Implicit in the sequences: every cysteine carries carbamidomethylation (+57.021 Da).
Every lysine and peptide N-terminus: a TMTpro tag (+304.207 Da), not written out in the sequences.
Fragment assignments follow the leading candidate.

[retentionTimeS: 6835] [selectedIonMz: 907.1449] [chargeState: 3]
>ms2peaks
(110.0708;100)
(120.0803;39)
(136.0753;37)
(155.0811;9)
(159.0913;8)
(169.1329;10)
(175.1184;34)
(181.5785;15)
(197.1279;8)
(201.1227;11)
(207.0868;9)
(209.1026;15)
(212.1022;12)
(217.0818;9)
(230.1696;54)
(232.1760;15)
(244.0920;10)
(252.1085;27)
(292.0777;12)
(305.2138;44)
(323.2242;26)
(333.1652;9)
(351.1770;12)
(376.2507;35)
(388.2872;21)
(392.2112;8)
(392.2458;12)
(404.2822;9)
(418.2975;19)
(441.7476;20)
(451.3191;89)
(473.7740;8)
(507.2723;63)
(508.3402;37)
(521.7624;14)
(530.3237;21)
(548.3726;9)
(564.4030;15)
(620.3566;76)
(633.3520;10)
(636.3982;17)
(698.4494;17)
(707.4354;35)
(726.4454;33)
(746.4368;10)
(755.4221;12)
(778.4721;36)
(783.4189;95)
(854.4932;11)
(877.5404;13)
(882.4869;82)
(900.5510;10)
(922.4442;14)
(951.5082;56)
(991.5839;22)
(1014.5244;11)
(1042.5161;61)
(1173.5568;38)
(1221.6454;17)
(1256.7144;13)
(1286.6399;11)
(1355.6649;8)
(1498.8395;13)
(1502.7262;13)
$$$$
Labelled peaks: y1 = 451.3191; y2 = 508.3402; y3 = 636.3982; y4 = 707.4354; y5 = 778.4721; y6 = 877.5404; y7 = 991.5839; b1 = 392.2458; b2 = 507.2723; b3 = 620.3566; b4 = 783.4189; b5 = 882.4869; b6 = 1042.5161; b7 = 1173.5568; b8 = 1286.6399; b9-H2O = 1355.6649; b10-H2O = 1502.7262; a4 = 755.4221; a5 = 854.4932; a6 = 1014.5244; int IS = 201.1227; int AH = 209.1026; int HN = 252.1085; int CM = 292.0777; int HNV = 351.1770; immonium H = 110.0708; immonium F = 120.0803; immonium Y = 136.0753; whole tag = 305.2138
ID: SDIYVCMISFAHNVAAQGK
How sure: near certain, 99%
PTMs: only the fixed ones
Molecular formula: C108[13C]14H193N27[15N]4O34S2
Calculated mass: 2718.4119 Da
Mass error: +0.4 ppm
Bonds covered: 15 of 18
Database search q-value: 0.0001
Taxon: Mus musculus
Stretches of unproven order: S9-H12

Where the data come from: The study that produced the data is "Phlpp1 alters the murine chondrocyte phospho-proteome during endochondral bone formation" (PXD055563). The origin of the sample is Mus musculus. The sample: material: chondrocytes; extract: total protein (unenriched); fraction: 10. The proteins were cleaved with trypsin. For these measurements the instrument was Orbitrap Fusion Lumos.